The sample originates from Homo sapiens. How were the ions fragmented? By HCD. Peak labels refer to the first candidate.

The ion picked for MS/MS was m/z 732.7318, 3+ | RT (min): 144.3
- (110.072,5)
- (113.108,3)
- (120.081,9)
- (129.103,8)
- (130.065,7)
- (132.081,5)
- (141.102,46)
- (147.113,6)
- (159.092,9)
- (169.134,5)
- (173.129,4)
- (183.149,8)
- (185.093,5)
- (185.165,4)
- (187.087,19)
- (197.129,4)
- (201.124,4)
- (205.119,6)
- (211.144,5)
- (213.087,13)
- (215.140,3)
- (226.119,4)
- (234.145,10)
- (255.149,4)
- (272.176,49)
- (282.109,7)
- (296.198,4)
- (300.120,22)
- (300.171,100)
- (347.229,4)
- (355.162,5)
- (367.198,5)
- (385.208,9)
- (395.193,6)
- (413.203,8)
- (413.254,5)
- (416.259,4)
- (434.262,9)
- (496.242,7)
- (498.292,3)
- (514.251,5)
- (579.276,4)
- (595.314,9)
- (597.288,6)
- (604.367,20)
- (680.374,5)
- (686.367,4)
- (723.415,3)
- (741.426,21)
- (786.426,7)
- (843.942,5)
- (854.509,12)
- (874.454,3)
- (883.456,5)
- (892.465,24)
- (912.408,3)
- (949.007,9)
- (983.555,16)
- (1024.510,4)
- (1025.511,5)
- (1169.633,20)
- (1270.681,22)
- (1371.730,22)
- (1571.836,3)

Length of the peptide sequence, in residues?
It has 19 residues.

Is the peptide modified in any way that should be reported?
No reportable modification.

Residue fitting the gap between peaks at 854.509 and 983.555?
The gap comes to 129.046. The residue that fits is glutamate (E), residue mass 129.043.

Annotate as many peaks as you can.
147.113 y1 +K | 234.145 y2 +S | 347.229 y3 +L | 434.262 y4 +S | 604.367 y6 +GL | 741.426 y7 +H | 854.509 y8 +I | 983.555 y9 +E | 1169.633 y10 +W | 1270.681 y11 +T | 1371.730 y12 +T | 686.367 y12++ | 1571.836 y14 +SL | 786.426 y14++ | 843.942 y15++ +D | 892.465 y16++ +P | 595.314 y16+++ | 949.007 y17++ +L | 300.171 b2 +LW | 413.254 b3 +L | 129.103 y1-H2O | 723.415 y7-H2O | 883.456 y16-H2O++ | 272.176 a2 | 173.129 internal-SL-CO | 183.149 internal-LP-CO | 185.093 internal-PD-CO | 197.129 internal-LT-H2O | 201.124 internal-SL | 211.144 internal-LP | 213.087 internal-PD | 215.140 internal-LT | 282.109 internal-PDS-H2O | 300.120 internal-PDS | 413.203 internal-LPDS | 514.251 internal-PDSLT | 110.072 imm H | 159.092 imm W

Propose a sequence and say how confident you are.
LWLPDSLTTWEIHGLSLSK, probability 99%